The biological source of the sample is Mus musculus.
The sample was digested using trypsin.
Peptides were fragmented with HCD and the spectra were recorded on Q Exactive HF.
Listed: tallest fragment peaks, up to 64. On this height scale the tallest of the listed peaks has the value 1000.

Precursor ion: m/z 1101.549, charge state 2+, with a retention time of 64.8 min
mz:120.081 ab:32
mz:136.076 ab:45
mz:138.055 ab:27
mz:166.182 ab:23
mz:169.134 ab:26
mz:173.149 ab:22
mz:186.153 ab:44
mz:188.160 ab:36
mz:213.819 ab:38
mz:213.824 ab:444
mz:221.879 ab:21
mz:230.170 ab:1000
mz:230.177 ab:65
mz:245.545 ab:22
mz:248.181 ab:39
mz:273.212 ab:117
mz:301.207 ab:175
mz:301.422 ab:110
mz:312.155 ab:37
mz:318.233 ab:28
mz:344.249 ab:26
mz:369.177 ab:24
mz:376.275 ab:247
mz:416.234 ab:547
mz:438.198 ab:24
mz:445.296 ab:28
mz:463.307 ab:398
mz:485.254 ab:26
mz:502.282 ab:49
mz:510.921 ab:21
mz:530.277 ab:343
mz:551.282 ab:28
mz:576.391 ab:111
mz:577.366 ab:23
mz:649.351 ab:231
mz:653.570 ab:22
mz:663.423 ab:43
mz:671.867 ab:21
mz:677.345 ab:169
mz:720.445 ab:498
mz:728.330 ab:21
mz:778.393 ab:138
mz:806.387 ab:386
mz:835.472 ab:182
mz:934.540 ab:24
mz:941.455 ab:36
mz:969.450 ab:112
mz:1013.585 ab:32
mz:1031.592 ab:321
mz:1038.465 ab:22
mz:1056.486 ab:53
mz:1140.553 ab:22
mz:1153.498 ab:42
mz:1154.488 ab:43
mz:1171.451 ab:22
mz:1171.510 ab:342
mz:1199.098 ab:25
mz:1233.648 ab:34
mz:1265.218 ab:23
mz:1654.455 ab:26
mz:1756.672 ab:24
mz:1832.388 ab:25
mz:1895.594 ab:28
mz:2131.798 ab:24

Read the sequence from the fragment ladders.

Neutral mass 2201.083 Da (precursor m/z 1101.549, 2+).

With water plus a proton (19.018) as the starting point, the y ladder from the C-terminus reads:
y1 376.275: +357.257 = K(+229.16)
y2 463.307: +87.032 = S
y3 576.391: +113.084 = L/I
y4 663.423: +87.032 = S
y5 720.445: +57.022 = G
y6 835.472: +115.027 = D
y7 934.540: +99.068 = V
y8 1031.592: +97.052 = P
y10 1233.648: +202.056 = a gap that fits D + S (order open)
Beyond the last y ion, up to the whole peptide (MH+): 968.44 = a gap that this step does not resolve

The b series goes from the N-terminus, and its starting value is a proton (1.007):
b1 301.207: +300.200 = A with the terminal +229.16
b2 416.234: +115.027 = D
b3 530.277: +114.043 = N
b4 677.345: +147.068 = F
b5 806.387: +129.042 = E
b6 969.450: +163.063 = Y
b7 1056.486: +87.036 = S
b8 1171.510: +115.024 = D

The matched peptide reads (tmt)-ADNFEYSDPVDGSISK(tmt) and has a calculated mass of 2201.089 Da. The mass differences alone cannot distinguish L from I.

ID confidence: 99%
Ions assigned: y1+ = 376.275, y2+ = 463.307, y3+ = 576.391, y4+ = 663.423, y5+ = 720.445, y6+ = 835.472, y7+ = 934.540, y8+ = 1031.592, y10+ = 1233.648, b1+ = 301.207, b2+ = 416.234, b3+ = 530.277, b4+ = 677.345, b5+ = 806.387, b6+ = 969.450, b7+ = 1056.486, b8+ = 1171.510, y2-H2O+ = 445.296, y8-H2O+ = 1013.585, b7-H2O+ = 1038.465, b8-H2O+ = 1153.498, b8-NH3+ = 1154.488, a1+ = 273.212, a3+ = 502.282, a4+ = 649.351, a5+ = 778.393, a6+ = 941.455, internal DPV = 312.155, internal PVDG = 369.177, imm(F) = 120.081, imm(Y) = 136.076, intact tag = 230.170